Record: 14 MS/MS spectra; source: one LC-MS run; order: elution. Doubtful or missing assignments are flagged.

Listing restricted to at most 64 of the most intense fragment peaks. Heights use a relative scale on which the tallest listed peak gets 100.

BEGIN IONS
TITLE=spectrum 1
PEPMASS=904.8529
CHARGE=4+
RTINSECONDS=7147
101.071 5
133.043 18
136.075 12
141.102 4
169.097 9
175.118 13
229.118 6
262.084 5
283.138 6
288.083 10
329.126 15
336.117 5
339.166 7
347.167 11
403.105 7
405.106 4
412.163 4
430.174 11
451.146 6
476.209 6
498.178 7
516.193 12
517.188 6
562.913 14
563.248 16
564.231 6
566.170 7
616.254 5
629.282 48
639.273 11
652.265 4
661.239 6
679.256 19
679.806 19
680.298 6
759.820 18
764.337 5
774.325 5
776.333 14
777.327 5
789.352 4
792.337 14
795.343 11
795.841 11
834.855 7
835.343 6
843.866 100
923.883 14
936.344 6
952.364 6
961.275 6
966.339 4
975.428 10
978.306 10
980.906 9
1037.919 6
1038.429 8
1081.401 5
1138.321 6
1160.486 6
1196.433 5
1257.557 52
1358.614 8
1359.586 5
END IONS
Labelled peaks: 175.118 [y1+ +R]; 347.167 [y3+ +GD]; 476.209 [y4+ +E]; 639.273 [y5+ +Y]; 776.333 [y6+ +H]; 975.428 [y8+ +AQ]; 1257.557 [y11+ +PGQ]; 629.282 [y11++]; 1358.614 [y12+ +T]; 679.806 [y12++]; 759.820 [y13++ +C[+57.0215]]; 795.343 [y14++ +A]; 843.866 [y15++ +P]; 562.913 [y15+++]; 923.883 [y16++ +C[+57.0215]]; 616.254 [y16+++]; 980.906 [y17++ +N]; 1037.919 [y18++ +N]; 229.118 [b2+ +LD]; 516.193 [b5+ +DGD]; 679.256 [b6+ +Y]; 792.337 [b7+ +L]; 952.364 [b8+ +C[+57.0215]]; 1081.401 [b9+ +E]; 1196.433 [b10+ +D]; 834.855 [y15-H2O++]; 835.343 [y15-NH3++]; 498.178 [b5-H2O+]; 661.239 [b6-H2O+]; 774.325 [b7-H2O+]; 141.102 [PA-CO internal]; 169.097 [PA internal]; 262.084 [C[+57.0215]T internal]; 283.138 [PGQ internal]; 288.083 [DDG internal]; 329.126 [C[+57.0215]PA internal]; 336.117 [GDY internal]; 405.106 [C[+57.0215]ED internal]; 412.163 [HYE-H2O internal]; 430.174 [HYE internal]; 451.146 [DGDY internal]; 101.071 [immonium Q]; 133.043 [immonium C(cam)]; 136.075 [immonium Y]; 563.248 [y15+++ M+1]; 795.841 [y14++ M+1]; 1038.429 [y18++ M+1]
Top hit: LDDGDYLC[+57.0215]EDGC[+57.0215]QNNC[+57.0215]PAC[+57.0215]TPGQAQHYEGDR isolated at M+1
Conf.: 85%
Other candidates: something else (confidence 15%)
PTMs: carbamidomethylation on C8, carbamidomethylation on C12, carbamidomethylation on C16 and carbamidomethylation on C19; Calculated mass: 3614.3827 Da; Matched intensity: 86%; Order taken from the database: L1-D2, D3-D5, G11-Q13, P21-Q23, A24-Q25, G29-D30

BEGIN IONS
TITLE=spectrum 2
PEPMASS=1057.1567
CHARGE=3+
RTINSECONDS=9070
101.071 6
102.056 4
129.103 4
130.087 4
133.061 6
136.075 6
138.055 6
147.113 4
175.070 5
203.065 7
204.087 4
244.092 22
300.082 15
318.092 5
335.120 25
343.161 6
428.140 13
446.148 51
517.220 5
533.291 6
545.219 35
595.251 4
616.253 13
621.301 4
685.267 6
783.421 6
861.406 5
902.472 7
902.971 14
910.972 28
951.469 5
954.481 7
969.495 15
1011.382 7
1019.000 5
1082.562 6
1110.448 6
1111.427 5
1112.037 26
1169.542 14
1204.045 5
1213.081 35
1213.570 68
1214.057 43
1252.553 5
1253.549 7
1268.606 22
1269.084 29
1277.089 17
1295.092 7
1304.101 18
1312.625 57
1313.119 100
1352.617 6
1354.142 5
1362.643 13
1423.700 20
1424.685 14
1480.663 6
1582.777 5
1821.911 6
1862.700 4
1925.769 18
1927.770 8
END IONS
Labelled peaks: 147.113 [y1+ +K]; 533.291 [y4+ +KEE]; 783.421 [y6+ +HI]; 969.495 [y8+ +GE]; 1082.562 [y9+ +L]; 910.972 [y16++]; 954.481 [y17++ +S]; 1019.000 [y18++ +E]; 1112.037 [y20++ +GE]; 1169.542 [y21++ +D]; 1213.081 [y22++ +S]; 1277.089 [y23++ +Q]; 1312.625 [y24++ +A]; 203.065 [b2+ +DS]; 318.092 [b3+ +D]; 446.148 [b4+ +Q]; 545.219 [b5+ +V]; 616.253 [b6+ +A]; 129.103 [y1-H2O+]; 130.087 [y1-NH3+]; 951.469 [y8-H2O+]; 902.472 [y16-NH3++]; 1204.045 [y22-H2O++]; 1268.606 [y23-NH3++]; 1304.101 [y24-NH3++]; 300.082 [b3-H2O+]; 428.140 [b4-H2O+]; 175.070 [a2+]; 517.220 [a5+]; 244.092 [DQ internal]; 343.161 [DQV internal]; 101.071 [immonium Q]; 102.056 [immonium E]; 902.971 [y16-NH3++ M+1]; 1313.119 [y24++ M+1]
Top hit: DSDQVAQSDGEESPAAEEQLLGEHIKEEK isolated at M+1
Conf.: 90%
Other candidates: none
PTMs: none; Calculated mass: 3167.4378 Da; Matched intensity: 63%; Order taken from the database: D1-S2, G10-E11, P14-L20, G22-E23, H24-I25, K26-E28

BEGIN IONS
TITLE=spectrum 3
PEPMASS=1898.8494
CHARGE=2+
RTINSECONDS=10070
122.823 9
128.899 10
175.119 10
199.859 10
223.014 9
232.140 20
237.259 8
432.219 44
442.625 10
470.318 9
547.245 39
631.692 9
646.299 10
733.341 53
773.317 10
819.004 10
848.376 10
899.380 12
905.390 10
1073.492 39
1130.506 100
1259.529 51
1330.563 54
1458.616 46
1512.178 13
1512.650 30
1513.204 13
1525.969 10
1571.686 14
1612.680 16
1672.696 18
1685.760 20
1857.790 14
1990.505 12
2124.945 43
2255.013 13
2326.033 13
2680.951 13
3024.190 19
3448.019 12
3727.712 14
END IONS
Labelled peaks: 175.119 [y1+ +R]; 232.140 [y2+ +G]; 432.219 [y4+ +AE]; 547.245 [y5+ +D]; 646.299 [y6+ +V]; 733.341 [y7+ +S]; 848.376 [y8+ +D]; 905.390 [y9+ +G]; 1073.492 [y11+ +PA]; 1130.506 [y12+ +G]; 1259.529 [y13+ +E]; 1330.563 [y14+ +A]; 1458.616 [y15+ +Q]; 1685.760 [y17+ +NI]; 1857.790 [y19+ +GD]; 2124.945 [y22+ +GPL]; 1512.178 [y32++]; 773.317 [b8+]
Top hit: VGDSVDAEGPAGDSVDAEGPLGDNIQAEGPAGDSVDAEGR isolated at M+1
Conf.: 90%
Other candidates: none
PTMs: none; Calculated mass: 3794.6627 Da; Matched intensity: 67%; Order taken from the database: V1-E8, G9-E18, G19-L21, G22-D23, N24-I25, P30-A31, A37-E38

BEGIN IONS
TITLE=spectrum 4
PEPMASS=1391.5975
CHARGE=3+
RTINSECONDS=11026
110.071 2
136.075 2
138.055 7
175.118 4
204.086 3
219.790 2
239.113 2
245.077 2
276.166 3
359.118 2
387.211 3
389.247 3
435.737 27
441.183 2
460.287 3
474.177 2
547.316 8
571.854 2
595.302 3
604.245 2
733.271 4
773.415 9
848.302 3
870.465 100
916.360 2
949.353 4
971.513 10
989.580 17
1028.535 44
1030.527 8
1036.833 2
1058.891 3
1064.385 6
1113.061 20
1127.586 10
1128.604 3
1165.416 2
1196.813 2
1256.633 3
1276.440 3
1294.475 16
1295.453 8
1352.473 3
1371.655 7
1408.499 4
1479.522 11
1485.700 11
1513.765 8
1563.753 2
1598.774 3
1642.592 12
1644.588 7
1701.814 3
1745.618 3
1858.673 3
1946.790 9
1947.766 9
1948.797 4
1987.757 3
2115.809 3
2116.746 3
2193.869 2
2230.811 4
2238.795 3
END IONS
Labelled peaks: 175.118 [y1+ +R]; 276.166 [y2+ +T]; 389.247 [y3+ +I]; 460.287 [y4+ +A]; 547.316 [y5+ +S]; 773.415 [y7+ +PE]; 387.211 [y7++]; 870.465 [y8+ +P]; 435.737 [y8++]; 971.513 [y9+ +T]; 1028.535 [y10+ +G]; 1127.586 [y11+ +V]; 1256.633 [y12+ +E]; 1371.655 [y13+ +D]; 1485.700 [y14+ +N]; 1598.774 [y15+ +L]; 239.113 [b2+ +HT]; 604.245 [b5+ +SDY]; 733.271 [b6+ +E]; 848.302 [b7+ +D]; 949.353 [b8+ +T]; 1064.385 [b9+ +D]; 1165.416 [b10+ +T]; 1294.475 [b11+ +E]; 1408.499 [b13+ +GG]; 1479.522 [b14+ +A]; 1642.592 [b15+ +Y]; 1858.673 [b17+ +TD]; 1987.757 [b18+ +Q[+0.9840]]; 2116.746 [b19+ +E]; 1058.891 [b19++]; 1276.440 [b11-H2O+]; 245.077 [ED internal]; 359.118 [NDE internal]; 595.302 [PPESAI internal]; 110.071 [immonium H]; 136.075 [immonium Y]
Top hit: HTSDYEDTDTEGGAYTDQ[+0.9840]ELDETLNDEVGTPPESAITR
Conf.: 85%
Other candidates: HTSDYEDTDTEGGAYTDQELDETLNDEVGTPPESAITR isolated at M+1 (confidence 15%)
PTMs: deamidation on Q18; Calculated mass: 4171.7625 Da; Matched intensity: 71%; Order taken from the database: H1-T2, S3-Y5, T16-D17, L20-T23, P32-E33

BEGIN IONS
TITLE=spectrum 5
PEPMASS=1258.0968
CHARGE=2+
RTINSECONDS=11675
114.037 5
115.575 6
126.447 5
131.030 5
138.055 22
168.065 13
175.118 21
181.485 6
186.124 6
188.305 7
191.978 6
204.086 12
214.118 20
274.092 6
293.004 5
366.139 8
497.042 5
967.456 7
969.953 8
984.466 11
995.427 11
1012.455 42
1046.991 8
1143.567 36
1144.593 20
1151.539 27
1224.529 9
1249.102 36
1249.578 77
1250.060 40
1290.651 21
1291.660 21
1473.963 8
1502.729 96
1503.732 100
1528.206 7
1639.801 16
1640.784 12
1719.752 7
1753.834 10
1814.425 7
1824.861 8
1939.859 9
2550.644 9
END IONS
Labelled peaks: 175.118 [y1+ +R]; 1143.567 [y9+]; 1290.651 [y10+ +F]; 1502.729 [y12+ +PD]; 1639.801 [y13+ +H]; 1753.834 [y14+ +N]; 1824.861 [y15+ +A]; 969.953 [y16++ +N]; 214.118 [b2+ +NV]; 1012.455 [b9+]; 1224.529 [b11+ +PD]; 995.427 [b9-NH3+]; 186.124 [a2+]; 984.466 [a9+]; 1249.102 [precursor-NH3++]; 1291.660 [y10+ M+1]; 1503.732 [y12+ M+1]
Top hit: NVAQYNANHPDFPMQIEQLER isolated at M+1
Conf.: 90%
Other candidates: none
PTMs: none; Calculated mass: 2513.1758 Da; Matched intensity: 57%; Order taken from the database: N1-V2, A3-Y5, P10-D11, P13-E20

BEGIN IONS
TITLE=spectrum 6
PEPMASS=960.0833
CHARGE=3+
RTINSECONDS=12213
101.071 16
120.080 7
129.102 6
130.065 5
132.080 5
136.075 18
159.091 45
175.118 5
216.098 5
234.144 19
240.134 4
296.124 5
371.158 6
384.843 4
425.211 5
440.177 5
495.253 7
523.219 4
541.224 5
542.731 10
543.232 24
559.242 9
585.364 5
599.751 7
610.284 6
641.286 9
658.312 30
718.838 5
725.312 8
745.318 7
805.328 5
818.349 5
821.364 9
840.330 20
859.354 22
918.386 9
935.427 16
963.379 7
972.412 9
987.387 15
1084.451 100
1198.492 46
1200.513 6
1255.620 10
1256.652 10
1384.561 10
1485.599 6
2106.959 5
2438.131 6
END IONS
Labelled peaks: 234.144 [y2+ +SK]; 495.253 [y4+ +NF]; 610.284 [y5+ +D]; 725.312 [y6+ +D]; 840.330 [y7+ +D]; 987.387 [y8+ +F]; 1084.451 [y9+ +P]; 542.731 [y9++]; 1198.492 [y10+ +N]; 599.751 [y10++]; 1384.561 [y11+ +W]; 1485.599 [y12+ +T]; 559.242 [b5+]; 658.312 [b6+ +V]; 821.364 [b7+ +Y]; 935.427 [b8+ +N]; 129.102 [y1-H2O+]; 963.379 [y17-NH3++]; 541.224 [b5-H2O+]; 641.286 [b6-NH3+]; 918.386 [b8-NH3+]; 216.098 [SQ internal]; 101.071 [immonium Q]; 120.080 [immonium F]; 136.075 [immonium Y]; 159.091 [immonium W]; 543.232 [y9++ M+1]
Top hit: TSQQNVYNPSEGSTWNPFDDDNFSK isolated at M+1
Conf.: 90%
Other candidates: none
PTMs: none; Calculated mass: 2876.2162 Da; Matched intensity: 77%; Order taken from the database: T1-N5, P9-S13, N22-F23, S24-K25

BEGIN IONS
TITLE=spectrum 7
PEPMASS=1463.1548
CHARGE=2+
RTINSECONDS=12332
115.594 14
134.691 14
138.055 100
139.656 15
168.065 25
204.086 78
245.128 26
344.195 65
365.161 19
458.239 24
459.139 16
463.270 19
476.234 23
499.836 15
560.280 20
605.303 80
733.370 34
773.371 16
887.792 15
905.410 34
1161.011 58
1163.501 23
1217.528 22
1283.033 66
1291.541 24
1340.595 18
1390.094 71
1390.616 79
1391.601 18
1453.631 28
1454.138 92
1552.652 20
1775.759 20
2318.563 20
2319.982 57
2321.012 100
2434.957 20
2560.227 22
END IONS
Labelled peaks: 476.234 [y4+]; 733.370 [y6+ +KE]; 905.410 [y8+ +GD]; 1163.501 [y10+ +EE]; 1391.601 [y12+ +Q[+0.9840]V]; 1291.541 [y22++]; 245.128 [b2+ +FP]; 344.195 [b3+ +V]; 605.303 [b5+ +FN]; 2321.012 [b20+]; 1161.011 [b20++]; 1283.033 [b22++ +ED]; 1390.094 [b24++ +VD]; 1775.759 [y15-H2O+]; 1454.138 [precursor-H2O++]; 458.239 [PVFN internal]
Top hit: FPVFNPATEEELC[+57.0215]Q[+0.9840]VEEGDKEDVDK
Conf.: 85%
Other candidates: something else (confidence 15%)
PTMs: carbamidomethylation on C13 and deamidation on Q14; Calculated mass: 2924.2910 Da; Matched intensity: 54%; Order taken from the database: F1-P2, F4-N5, P6-C13, Q14-V15, G18-D19, V23-D24

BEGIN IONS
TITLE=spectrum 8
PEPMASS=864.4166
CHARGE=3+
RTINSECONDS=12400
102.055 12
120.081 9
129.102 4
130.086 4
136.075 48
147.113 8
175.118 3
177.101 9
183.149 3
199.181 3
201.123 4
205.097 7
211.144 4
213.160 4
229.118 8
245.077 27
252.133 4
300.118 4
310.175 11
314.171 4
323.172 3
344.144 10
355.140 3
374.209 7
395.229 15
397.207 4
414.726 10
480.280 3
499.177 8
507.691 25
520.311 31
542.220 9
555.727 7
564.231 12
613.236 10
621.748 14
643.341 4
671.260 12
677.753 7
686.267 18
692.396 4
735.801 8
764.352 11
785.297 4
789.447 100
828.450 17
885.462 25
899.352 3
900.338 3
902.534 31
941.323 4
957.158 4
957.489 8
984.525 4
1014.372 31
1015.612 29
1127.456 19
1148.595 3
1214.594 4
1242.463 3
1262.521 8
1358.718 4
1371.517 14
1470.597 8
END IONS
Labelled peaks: 147.113 [y1+ +K]; 310.175 [y2+ +Y]; 520.311 [y4+ +PL]; 692.396 [y6+ +TA]; 789.447 [y7+ +P]; 395.229 [y7++]; 902.534 [y8+ +I]; 1015.612 [y9+ +I]; 129.102 [y1-H2O+]; 130.086 [y1-NH3+]; 344.144 [DID internal]; 374.209 [PLY internal]; 480.280 [PTAPL internal]; 643.341 [PTAPLY internal]; 102.055 [immonium E]; 136.075 [immonium Y]
Top hit: [+42.0106]-M[+15.9949]ENQSENNDIDEVIIPTAPLYK
Conf.: 90%
Other candidates: none
PTMs: acetylation on the N-terminus and oxidation on M1; Calculated mass: 2590.2109 Da; Matched intensity: 43%; Order taken from the database: M1-V13, T17-A18, P19-L20

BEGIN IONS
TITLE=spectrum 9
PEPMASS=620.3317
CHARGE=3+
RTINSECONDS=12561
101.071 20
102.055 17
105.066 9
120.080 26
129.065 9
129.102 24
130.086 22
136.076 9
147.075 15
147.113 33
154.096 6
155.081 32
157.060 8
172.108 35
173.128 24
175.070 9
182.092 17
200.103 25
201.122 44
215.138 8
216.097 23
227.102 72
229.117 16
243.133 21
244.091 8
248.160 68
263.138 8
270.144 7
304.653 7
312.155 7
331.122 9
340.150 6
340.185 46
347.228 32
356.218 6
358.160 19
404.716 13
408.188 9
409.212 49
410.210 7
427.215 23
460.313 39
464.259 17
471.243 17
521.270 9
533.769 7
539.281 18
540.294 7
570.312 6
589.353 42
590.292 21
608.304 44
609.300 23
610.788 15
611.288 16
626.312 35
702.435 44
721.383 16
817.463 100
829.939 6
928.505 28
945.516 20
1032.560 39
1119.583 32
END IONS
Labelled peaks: 147.113 [y1+ +K]; 248.160 [y2+ +T]; 347.228 [y3+ +V]; 460.313 [y4+ +L]; 589.353 [y5+ +E]; 702.435 [y6+ +L]; 817.463 [y7+ +D]; 945.516 [y8+ +Q]; 1032.560 [y9+ +S]; 1119.583 [y10+ +S]; 829.939 [y15++]; 200.103 [b2+ +QA]; 539.281 [b5+ +PEL]; 626.312 [b6+ +S]; 129.102 [y1-H2O+]; 130.086 [y1-NH3+]; 928.505 [y8-NH3+]; 464.259 [y8-H2O++]; 182.092 [b2-H2O+]; 408.188 [b4-H2O+]; 521.270 [b5-H2O+]; 608.304 [b6-H2O+]; 721.383 [b7-H2O+]; 101.071 [a1+]; 172.108 [a2+]; 147.075 [SS-CO internal]; 157.060 [SS-H2O internal]; 173.128 [LS-CO internal]; 175.070 [SS internal]; 201.122 [LS internal]; 215.138 [EL-CO internal]; 216.097 [SQ internal]; 227.102 [PE internal]; 229.117 [DL internal]; 243.133 [EL internal]; 244.091 [QD internal]; 331.122 [SQD internal]; 340.150 [DLE-H2O internal]; 340.185 [PEL internal]; 356.218 [LEL internal]; 358.160 [DLE internal]; 427.215 [PELS internal]; 471.243 [DLEL internal]; 102.055 [immonium E]
Top hit: QAPELSLSSQDLELVTK isolated at M+1
Conf.: 90%
Other candidates: none
PTMs: none; Calculated mass: 1856.9731 Da; Matched intensity: 81%; Order taken from the database: Q1-A2, P3-L5

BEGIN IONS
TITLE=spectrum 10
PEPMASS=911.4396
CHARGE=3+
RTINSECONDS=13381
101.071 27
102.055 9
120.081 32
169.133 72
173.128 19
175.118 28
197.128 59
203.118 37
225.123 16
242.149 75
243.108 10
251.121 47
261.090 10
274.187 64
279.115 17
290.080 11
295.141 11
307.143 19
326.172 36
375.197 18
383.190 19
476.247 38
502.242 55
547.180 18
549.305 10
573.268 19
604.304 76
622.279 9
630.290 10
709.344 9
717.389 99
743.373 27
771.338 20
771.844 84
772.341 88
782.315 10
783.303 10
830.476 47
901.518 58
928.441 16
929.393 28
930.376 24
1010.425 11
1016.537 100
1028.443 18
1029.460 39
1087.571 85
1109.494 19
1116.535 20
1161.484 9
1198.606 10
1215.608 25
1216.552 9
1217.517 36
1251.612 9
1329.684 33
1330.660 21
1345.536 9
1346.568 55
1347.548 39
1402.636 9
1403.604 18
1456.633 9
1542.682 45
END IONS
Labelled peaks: 175.118 [y1+ +R]; 274.187 [y2+ +V]; 476.247 [y4+ +SD]; 604.304 [y5+ +Q]; 717.389 [y6+ +L]; 830.476 [y7+ +L]; 901.518 [y8+ +A]; 1016.537 [y9+ +D]; 1087.571 [y10+ +A]; 1329.684 [y12+ +NQ]; 242.149 [b2+ +LQ]; 573.268 [b5+ +MEA]; 630.290 [b6+ +G]; 743.373 [b7+ +L]; 1161.484 [b10+ +C[+57.0215]EE]; 1402.636 [b12+ +QL]; 1198.606 [y11-NH3+]; 225.123 [b2-NH3+]; 243.108 [NQ internal]; 261.090 [ME internal]; 290.080 [C[+57.0215]E internal]; 547.180 [C[+57.0215]EEQ internal]; 101.071 [immonium Q]; 102.055 [immonium E]
Top hit: LQMEAGLC[+57.0215]EEQLNQADALLQSDVR isolated at M+1
Conf.: 90%
Other candidates: none
PTMs: carbamidomethylation on C8; Calculated mass: 2730.2953 Da; Matched intensity: 44%; Order taken from the database: L1-Q2, M3-A5, C8-E10, Q11-L12, N13-Q14, S21-D22

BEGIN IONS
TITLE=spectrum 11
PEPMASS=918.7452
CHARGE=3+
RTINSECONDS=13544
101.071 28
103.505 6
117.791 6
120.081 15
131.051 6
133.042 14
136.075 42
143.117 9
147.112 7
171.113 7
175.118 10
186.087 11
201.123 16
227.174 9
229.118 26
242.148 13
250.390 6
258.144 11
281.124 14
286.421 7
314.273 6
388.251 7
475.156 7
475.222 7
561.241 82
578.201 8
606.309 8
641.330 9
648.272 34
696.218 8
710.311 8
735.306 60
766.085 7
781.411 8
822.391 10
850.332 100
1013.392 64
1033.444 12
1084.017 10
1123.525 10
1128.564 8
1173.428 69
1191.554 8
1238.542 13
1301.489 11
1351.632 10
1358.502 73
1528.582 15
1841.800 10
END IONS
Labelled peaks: 175.118 [y1+ +R]; 561.241 [y4+ +PC[+57.0215]E]; 281.124 [y4++]; 648.272 [y5+ +S]; 735.306 [y6+ +S]; 850.332 [y7+ +D]; 1013.392 [y8+ +Y]; 1173.428 [y9+ +C[+57.0215]]; 1301.489 [y10+ +Q]; 1358.502 [y11+ +G]; 229.118 [b2+ +LD]; 606.309 [b5+ +LTY]; 822.391 [b7-H2O+]; 201.123 [a2+]; 143.117 [LG-CO internal]; 171.113 [LG internal]; 186.087 [QG internal]; 258.144 [LGS internal]; 101.071 [immonium Q]; 120.081 [immonium F]; 133.042 [immonium C(cam)]; 136.075 [immonium Y]
Top hit: LDLTYSFLGSQGIGQC[+57.0215]YDSSPC[+57.0215]ER isolated at M+1
Conf.: 90%
Other candidates: none
PTMs: carbamidomethylation on C16 and carbamidomethylation on C22; Calculated mass: 2752.2109 Da; Matched intensity: 76%; Order taken from the database: L1-D2, L3-Y5, S6-I13, P21-E23

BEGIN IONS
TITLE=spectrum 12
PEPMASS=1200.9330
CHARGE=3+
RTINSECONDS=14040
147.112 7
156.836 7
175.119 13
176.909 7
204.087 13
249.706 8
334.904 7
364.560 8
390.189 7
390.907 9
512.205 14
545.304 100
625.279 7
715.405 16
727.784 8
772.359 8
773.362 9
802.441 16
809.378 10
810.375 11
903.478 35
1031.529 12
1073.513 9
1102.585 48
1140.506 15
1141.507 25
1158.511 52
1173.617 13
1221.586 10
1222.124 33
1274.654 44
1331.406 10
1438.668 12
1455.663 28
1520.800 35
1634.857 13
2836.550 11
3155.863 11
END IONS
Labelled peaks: 175.119 [y1+ +R]; 545.304 [y5+]; 715.405 [y7+ +GL]; 802.441 [y8+ +S]; 903.478 [y9+ +T]; 1031.529 [y10+ +Q]; 1102.585 [y11+ +A]; 1173.617 [y12+ +A]; 1274.654 [y13+ +T]; 1520.800 [y15+ +FV]; 1158.511 [b12+]; 1455.663 [b15+ +PSL]; 1140.506 [b12-H2O+]; 1141.507 [b12-NH3+]; 1438.668 [b15-NH3+]; 512.205 [PDNNA internal]
Top hit: LGC[+57.0215]SPANGNSTVPSLPDNNALFVTAAQTSGLPSSVR isolated at M+1
Conf.: 75%
Other candidates: LGC[+57.0215]SPANGNSTVPSLPDNN[+0.9840]ALFVTAAQTSGLPSSVR (confidence 10%); LGC[+57.0215]SPANGNSTVPSLPDN[+0.9840]NALFVTAAQTSGLPSSVR (confidence 5%)

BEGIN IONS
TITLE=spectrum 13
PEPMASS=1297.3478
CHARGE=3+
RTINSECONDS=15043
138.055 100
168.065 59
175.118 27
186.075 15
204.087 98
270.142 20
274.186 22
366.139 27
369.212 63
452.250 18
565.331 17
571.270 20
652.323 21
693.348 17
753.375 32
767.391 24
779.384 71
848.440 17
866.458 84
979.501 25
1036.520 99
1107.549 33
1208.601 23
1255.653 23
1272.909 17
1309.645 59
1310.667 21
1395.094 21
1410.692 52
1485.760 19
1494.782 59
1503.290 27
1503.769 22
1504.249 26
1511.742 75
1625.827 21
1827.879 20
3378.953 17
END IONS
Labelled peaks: 175.118 [y1+ +R]; 274.186 [y2+ +V]; 779.384 [y7+]; 979.501 [y9+ +TV]; 1036.520 [y10+ +G]; 1107.549 [y11+ +A]; 1208.601 [y12+ +T]; 1309.645 [y13+ +T]; 1410.692 [y14+ +T]; 1511.742 [y15+ +T]; 1503.290 [y31++]; 571.270 [b6+]; 1494.782 [y31-NH3++]; 652.323 [b7-H2O+]; 753.375 [b8-H2O+]; 866.458 [b9-H2O+]; 270.142 [PTA internal]; 369.212 [VPTA internal]; 565.331 [PVAPTV internal]
Top hit: DSVPTAVTIPVAPTVVNAAASTTTLTTTTAGTVSSTTEVR isolated at M+1
Conf.: 70%
Other candidates: DSVPTAVTIPVAPTVVN[+0.9840]AAASTTTLTTTTAGTVSSTTEVR (confidence 20%)

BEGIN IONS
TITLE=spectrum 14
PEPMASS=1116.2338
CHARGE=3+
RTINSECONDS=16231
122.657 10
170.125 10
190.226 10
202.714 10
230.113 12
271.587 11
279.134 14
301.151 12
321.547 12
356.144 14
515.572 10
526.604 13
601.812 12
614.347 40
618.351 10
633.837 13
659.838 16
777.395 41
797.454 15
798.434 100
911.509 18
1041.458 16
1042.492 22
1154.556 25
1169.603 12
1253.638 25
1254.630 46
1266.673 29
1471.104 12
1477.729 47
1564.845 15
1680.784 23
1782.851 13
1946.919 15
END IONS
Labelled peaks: 614.347 [y5+]; 798.434 [y7+ +PS]; 911.509 [y8+ +L]; 1169.603 [y10+ +EE]; 1266.673 [y11+ +P]; 633.837 [y11++]; 1477.729 [y13+ +PN]; 1154.556 [b10+]; 1253.638 [b11+ +V]; 777.395 [b14++ +TQA]; 230.113 [TQ internal]; 301.151 [TQA internal]; 356.144 [PEE internal]
Top hit: HLC[+57.0215]TILGDMLVTQALDSPNPEELPSPEQLK isolated at M+1
Conf.: 90%
Other candidates: none
PTMs: carbamidomethylation on C3; Calculated mass: 3344.6632 Da; Matched intensity: 55%; Order taken from the database: H1-L10, T12-A14, L15-S17, P18-N19, P24-S25, P26-K30

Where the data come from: Species: Homo sapiens. Method development study of an online two-dimensional reverse phase/reverse phase LC-MS/MS platform with a non-contiguous fractionating and concatenating (NCFC) device, compared with conventional contiguous 2D-RP/RPLC. A 20 ug human peptide digest was separated into 10 online fractions, run in triplicate with concatenation and once without. Sample conditions: fraction: 04. The protease used was trypsin. Fragmentation | HCD.